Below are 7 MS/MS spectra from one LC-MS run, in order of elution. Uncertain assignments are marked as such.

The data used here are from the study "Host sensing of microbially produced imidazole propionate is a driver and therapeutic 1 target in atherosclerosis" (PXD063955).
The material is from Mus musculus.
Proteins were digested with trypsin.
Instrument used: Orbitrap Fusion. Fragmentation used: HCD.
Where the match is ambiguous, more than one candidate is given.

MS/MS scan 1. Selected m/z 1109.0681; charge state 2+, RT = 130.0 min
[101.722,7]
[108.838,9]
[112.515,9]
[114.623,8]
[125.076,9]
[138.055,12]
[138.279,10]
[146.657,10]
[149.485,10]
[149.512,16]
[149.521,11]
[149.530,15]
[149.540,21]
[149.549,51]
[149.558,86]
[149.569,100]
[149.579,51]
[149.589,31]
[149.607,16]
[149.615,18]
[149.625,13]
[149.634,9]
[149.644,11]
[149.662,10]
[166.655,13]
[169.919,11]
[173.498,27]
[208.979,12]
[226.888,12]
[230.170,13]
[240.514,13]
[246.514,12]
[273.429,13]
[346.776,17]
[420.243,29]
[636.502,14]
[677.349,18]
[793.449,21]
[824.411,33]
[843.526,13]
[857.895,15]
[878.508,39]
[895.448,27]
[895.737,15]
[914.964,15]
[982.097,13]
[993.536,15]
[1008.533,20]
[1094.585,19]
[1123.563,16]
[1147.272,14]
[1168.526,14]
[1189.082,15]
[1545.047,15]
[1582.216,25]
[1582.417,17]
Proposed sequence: [TMTpro]-DQEFAIDTN[Deamidated]GAGGQGK[TMTpro] (likely, 70%)
Fragment assignments:
420.24	b(1)
677.35	b(3)
824.41	b(4)
878.51	y(7)
895.45	b(5)
993.54	y(8)
1008.53	b(6)
1094.59	y(9)
1123.56	b(7)

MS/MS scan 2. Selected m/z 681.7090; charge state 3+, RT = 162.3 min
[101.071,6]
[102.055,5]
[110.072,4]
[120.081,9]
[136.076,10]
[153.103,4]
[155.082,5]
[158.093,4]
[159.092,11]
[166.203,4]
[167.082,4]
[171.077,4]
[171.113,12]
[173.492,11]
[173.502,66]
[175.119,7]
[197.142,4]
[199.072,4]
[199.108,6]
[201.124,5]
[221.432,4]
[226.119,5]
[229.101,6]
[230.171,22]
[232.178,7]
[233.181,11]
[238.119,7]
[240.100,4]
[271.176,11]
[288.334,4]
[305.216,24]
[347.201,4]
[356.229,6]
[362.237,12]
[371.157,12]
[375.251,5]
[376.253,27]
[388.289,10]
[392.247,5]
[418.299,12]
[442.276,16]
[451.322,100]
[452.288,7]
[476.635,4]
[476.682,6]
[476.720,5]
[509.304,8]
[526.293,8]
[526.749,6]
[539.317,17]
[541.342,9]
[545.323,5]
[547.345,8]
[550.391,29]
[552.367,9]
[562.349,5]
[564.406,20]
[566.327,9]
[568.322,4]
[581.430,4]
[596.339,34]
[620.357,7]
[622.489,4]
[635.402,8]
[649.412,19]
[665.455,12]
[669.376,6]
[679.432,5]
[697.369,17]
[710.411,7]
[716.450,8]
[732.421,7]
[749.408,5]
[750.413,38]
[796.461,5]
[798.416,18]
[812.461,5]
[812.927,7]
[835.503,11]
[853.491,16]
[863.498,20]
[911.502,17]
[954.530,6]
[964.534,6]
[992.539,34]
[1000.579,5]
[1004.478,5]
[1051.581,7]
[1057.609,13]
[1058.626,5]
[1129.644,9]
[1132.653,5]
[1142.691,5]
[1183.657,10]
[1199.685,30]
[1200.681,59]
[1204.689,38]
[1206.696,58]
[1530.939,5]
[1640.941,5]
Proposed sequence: [TMTpro]-AYGPGIEPTGN[Deamidated]MVK[TMTpro] (very likely, 95%)
Explained intensity: 31% | Backbone bonds with an ion: 10 of 13 | Protein match: Filamin-A (Flna, Q8BTM8) | Residues: 286-299
Fragment assignments:
102.06	imm E
136.08	imm Y
305.22	tag ion
371.16	internal-PTGN[Deamidated]
376.25	b(1)
451.32	y(1)
526.29	y(7) 2+
539.32	b(2)
550.39	y(2)
596.34	b(3)
750.41	b(5)
796.46	y(4)
835.50	a(6)
863.50	b(6)
954.53	y(6)
992.54	b(7)
1051.58	y(7)

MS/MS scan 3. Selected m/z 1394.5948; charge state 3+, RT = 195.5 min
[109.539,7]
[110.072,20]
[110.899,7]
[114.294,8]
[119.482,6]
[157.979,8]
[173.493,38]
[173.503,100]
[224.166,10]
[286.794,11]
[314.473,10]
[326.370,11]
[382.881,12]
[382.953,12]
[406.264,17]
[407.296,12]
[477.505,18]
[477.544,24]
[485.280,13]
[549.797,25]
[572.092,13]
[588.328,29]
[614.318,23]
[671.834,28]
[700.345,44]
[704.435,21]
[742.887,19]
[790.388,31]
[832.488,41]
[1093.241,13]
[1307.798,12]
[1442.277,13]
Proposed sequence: [TMTpro]-TVAQQHEEDGIEEEDDDDDEIDDDDTISDWNLR at M+1 (very likely, 90%)
Explained intensity: 45% | Backbone bonds with an ion: 10 of 32 | Protein match: Transportin-1 (Tnpo1, Q8BFY9) | Residues: 352-384
Fragment assignments:
110.07	imm H
406.26	b(1)
485.28	b(6) 2+
549.80	b(7) 2+
588.33	y(4)
614.32	b(8) 2+
671.83	b(9) 2+
700.35	b(10) 2+
704.44	b(4)
790.39	y(6)
832.49	b(5)

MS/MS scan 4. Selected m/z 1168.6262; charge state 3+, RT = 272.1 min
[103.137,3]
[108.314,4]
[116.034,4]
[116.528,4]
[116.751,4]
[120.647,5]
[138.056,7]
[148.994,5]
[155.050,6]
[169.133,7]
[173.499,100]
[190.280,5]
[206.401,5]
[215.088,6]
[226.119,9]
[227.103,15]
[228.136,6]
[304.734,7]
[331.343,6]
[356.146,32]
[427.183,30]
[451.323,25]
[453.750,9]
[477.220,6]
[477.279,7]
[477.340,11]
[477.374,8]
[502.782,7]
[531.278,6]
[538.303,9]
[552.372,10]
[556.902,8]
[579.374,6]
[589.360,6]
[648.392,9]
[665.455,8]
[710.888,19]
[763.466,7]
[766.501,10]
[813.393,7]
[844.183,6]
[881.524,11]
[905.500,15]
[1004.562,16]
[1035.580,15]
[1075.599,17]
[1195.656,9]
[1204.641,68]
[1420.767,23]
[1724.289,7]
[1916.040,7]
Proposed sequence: [TMTpro]-ELTQEVAEPEEAIVQIPQAGGEN[Deamidated]TITK[TMTpro] (very likely, 90%)
Explained intensity: 47% | Backbone bonds with an ion: 12 of 26 | Protein match: Leucine-rich repeat flightless-interacting protein 1 (Lrrfip1, Q3UZ39) | Residues: 456-482
Fragment assignments:
356.15	internal-EPE
427.18	internal-AEPE
451.32	y(1)
552.37	y(2)
648.39	b(3)
665.46	y(3)
710.89	y(11) 2+
766.50	y(4)
881.52	y(5)
905.50	b(5)
1004.56	b(6)
1075.60	b(7)
1195.66	y(9)
1204.64	b(8)
1420.77	y(11)

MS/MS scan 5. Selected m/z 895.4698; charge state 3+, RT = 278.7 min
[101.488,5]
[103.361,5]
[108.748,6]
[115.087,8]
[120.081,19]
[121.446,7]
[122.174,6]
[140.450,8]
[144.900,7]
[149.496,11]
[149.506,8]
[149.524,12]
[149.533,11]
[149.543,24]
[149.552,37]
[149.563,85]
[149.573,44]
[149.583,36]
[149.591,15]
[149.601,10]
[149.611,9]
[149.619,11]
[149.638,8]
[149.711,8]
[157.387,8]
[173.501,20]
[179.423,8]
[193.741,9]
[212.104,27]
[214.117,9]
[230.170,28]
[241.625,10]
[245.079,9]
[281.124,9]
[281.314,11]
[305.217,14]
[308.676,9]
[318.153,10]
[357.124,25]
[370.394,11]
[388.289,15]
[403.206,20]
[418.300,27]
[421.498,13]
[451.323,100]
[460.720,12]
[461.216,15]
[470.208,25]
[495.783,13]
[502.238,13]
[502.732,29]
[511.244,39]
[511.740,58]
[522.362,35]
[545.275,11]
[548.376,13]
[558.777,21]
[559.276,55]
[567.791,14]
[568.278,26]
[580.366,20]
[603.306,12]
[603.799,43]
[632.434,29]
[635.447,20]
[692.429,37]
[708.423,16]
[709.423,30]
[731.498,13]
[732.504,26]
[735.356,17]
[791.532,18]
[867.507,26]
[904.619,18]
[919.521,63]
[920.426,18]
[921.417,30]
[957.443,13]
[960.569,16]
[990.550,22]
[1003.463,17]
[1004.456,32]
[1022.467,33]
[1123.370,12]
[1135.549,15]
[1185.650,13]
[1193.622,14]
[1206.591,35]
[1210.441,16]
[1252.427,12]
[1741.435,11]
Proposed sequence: [TMTpro]-AEDN[Deamidated]ADTLALVFEAPNQEK[TMTpro] (very likely, 95%)
Explained intensity: 23% | Backbone bonds with an ion: 10 of 18 | Protein match: Proliferating cell nuclear antigen (Pcna, P17918) | Residues: 92-110
Fragment assignments:
120.08	imm F
305.22	tag ion
451.32	y(1)
495.78	y(6) 2+
580.37	y(2)
708.42	y(3)
735.36	b(4)
919.52	y(5)
921.42	b(6)
990.55	y(6)
1004.46	b(7)-H2O
1022.47	b(7)
1135.55	b(8)
1206.59	b(9)

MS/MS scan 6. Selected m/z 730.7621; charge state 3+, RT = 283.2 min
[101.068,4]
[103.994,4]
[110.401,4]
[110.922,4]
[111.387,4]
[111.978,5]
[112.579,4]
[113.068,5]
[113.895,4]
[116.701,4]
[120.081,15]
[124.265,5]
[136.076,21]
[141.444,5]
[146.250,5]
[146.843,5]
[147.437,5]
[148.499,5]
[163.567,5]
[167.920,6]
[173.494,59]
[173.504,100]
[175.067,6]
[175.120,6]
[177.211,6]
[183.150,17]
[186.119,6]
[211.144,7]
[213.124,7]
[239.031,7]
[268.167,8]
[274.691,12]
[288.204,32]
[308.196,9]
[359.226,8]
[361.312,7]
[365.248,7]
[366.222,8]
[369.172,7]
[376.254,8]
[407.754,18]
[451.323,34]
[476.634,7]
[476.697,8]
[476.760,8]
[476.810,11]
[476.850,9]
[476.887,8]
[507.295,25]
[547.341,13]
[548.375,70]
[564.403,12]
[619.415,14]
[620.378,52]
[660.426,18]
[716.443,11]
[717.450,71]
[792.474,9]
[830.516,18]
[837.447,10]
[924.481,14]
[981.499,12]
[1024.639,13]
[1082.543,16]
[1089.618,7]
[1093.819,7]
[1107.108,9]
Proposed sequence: [TMTpro]-ELLGPPLVEN[Deamidated]GFAPK[TMTpro] (very likely, 90%)
Explained intensity: 29% | Backbone bonds with an ion: 7 of 14 | Protein match: E3 SUMO-protein ligase RanBP2 (Ranbp2, Q9ERU9) | Residues: 1379-1393
Fragment assignments:
120.08	imm F
268.17	internal-LGP
274.69	y(2) 2+
308.20	internal-PPL
451.32	y(1)
547.34	b(2)
548.38	y(2)
619.42	y(3)
660.43	b(3)
717.45	b(4)
1024.64	b(7)

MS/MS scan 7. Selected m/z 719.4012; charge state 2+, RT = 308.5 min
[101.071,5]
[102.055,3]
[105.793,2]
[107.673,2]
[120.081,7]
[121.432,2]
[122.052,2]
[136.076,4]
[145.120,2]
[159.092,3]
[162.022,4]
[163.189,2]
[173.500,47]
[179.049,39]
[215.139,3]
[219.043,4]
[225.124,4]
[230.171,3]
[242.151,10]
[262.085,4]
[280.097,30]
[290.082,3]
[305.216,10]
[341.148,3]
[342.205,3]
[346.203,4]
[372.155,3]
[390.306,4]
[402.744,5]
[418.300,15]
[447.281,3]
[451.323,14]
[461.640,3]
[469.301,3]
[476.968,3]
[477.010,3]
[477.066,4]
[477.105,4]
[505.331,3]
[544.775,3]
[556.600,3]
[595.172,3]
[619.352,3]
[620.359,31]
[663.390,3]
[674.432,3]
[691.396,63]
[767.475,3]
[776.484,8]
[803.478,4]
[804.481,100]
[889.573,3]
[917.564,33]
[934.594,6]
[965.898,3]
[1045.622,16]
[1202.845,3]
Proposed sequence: [TMTpro]-ISDALLQLTC[Carbamidomethyl] (near certain, 99%)
Explained intensity: 67% | Backbone bonds with an ion: 9 of 9 | Protein match: Inverted formin-2 (Inf2, Q0GNC1) | Residues: 92-101
Fragment assignments:
101.07	imm Q
179.05	y(1)
215.14	internal-LT
242.15	internal-LQ
262.09	y(2)-H2O
280.10	y(2)
305.22	tag ion
390.31	a(1)
418.30	b(1)
505.33	b(2)
620.36	b(3)
691.40	b(4)
776.48	a(5)
804.48	b(5)
889.57	a(6)
917.56	b(6)
1045.62	b(7)